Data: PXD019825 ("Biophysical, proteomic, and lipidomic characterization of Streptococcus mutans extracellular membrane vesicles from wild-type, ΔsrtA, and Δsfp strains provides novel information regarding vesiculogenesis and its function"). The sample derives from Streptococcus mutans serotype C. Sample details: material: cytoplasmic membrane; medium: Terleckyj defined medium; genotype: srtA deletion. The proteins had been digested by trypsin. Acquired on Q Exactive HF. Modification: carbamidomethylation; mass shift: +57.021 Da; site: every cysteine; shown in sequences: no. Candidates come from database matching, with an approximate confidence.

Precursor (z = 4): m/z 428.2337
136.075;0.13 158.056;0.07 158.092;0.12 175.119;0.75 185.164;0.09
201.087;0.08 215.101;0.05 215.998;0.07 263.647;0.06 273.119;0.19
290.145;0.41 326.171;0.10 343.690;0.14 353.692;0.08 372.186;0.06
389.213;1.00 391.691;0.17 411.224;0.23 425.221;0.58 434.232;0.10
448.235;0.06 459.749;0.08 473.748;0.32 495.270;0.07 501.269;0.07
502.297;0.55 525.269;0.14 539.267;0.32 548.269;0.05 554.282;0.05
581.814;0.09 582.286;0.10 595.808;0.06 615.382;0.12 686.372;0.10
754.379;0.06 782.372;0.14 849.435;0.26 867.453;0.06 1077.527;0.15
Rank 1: EALPHRYPMLLVDR - 99%
Mods: none; Elemental formula: C77H124N22O20S; Error: -1.5 ppm; Explained intensity: 81%; Source protein: 3-hydroxyacyl-[acyl-carrier-protein] dehydratase FabZ (fabZ, A0AAX1K2D6); Location: 9-22; Order not fixed by the main ion series: E1-A2, L3-P4, H5-Y7, P8-M9
Assignments:
mz,ion
136.08,imm Y
158.09,y_1-NH3
175.12,y_1
201.09,b_2
215.10,internal VD
273.12,y_2-NH3
290.15,y_2
343.69,b_6-H2O 2+
372.19,y_3-NH3
389.21,y_3
411.22,b_4
425.22,b_7-H2O 2+
473.75,b_8-H2O 2+
502.30,y_4
539.27,b_9-H2O 2+
548.27,b_9 2+
554.28,internal PHRY
595.81,b_10-H2O 2+
615.38,y_5
686.37,b_6-H2O
782.37,internal PHRYPM
849.44,b_7-H2O
867.45,b_7
1077.53,b_9-H2O